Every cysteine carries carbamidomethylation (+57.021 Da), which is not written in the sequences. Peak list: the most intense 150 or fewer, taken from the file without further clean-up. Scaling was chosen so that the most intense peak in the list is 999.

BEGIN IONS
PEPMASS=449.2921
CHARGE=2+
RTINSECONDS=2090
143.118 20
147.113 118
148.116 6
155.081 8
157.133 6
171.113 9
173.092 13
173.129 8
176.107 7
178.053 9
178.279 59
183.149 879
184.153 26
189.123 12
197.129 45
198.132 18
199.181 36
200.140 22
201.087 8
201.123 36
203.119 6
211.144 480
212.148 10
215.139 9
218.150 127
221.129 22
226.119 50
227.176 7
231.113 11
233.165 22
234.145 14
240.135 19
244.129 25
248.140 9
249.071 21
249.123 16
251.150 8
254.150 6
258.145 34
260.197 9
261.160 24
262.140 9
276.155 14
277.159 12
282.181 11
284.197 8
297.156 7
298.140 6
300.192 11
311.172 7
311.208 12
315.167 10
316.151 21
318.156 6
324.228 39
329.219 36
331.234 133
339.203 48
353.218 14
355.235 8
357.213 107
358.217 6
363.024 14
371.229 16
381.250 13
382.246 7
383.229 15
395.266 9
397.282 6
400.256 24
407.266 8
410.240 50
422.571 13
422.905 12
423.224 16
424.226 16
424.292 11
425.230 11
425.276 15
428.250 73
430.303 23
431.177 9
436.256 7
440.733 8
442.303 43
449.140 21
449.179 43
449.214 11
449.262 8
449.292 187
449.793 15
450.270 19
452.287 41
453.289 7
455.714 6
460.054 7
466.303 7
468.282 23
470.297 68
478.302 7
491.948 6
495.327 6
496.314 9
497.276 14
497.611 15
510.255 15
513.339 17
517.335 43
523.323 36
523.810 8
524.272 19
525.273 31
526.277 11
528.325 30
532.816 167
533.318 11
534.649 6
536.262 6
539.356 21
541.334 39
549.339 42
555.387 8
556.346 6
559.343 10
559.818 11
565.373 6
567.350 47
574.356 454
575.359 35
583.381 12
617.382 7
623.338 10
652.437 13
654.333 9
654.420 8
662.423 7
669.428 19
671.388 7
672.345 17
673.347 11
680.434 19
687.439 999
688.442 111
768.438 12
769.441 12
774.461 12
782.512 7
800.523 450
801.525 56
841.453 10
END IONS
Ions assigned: y1 (147.113), y2 (218.150), y5 (517.335), y6 (574.356), y7 (687.439), y8 (800.523), b2 (211.144), b3 (324.228), b4 (381.250), b7 (680.434), y2-H2O (200.140), y2-NH3 (201.123), y3-NH3 (300.192), y6-H2O (556.346), y7-H2O (669.428), y8-H2O (782.512), b7-H2O (662.423), a2 (183.149), a7 (652.437), p 2+ (449.292), int(IG-CO) (143.118), int(IG) (171.113), int(LI-CO) (199.181), int(LI) (227.176), int(GTV-H2O) (240.135), int(GTV) (258.145), int(LIG) (284.197), int(GTVV) (357.213), int(IGTV) (371.229), y1 iso1 (148.116), a2 iso1 (184.153), b2 iso1 (212.148), int(GTVV) iso1 (358.217), p 2+ iso1 (449.793), y6 iso1 (575.359), y7 iso1 (688.442), y8 iso1 (801.525)
Likeliest peptide: PLIGTVVAK
Certainty: probable
Modified residues: none
Formula: C42H76N10O11
Monoisotopic mass: 896.5695 Da
Share of listed intensity explained: 67%
Residues the ladder does not order: T5-V7

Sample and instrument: Organisms in this study: Homo sapiens and Mus musculus. PAC digest on HILIC beads (KingFisher) with trypsin; nanoLC on 25 cm Aurora C18 column, 70 min gradient; Orbitrap Fusion Lumos, DIA mode (45 windows). Experimental condition: genotype: JMJD5 catalytically dead mutant. Digestion: trypsin. The spectra come from Orbitrap Fusion Lumos, and fragmentation was by HCD.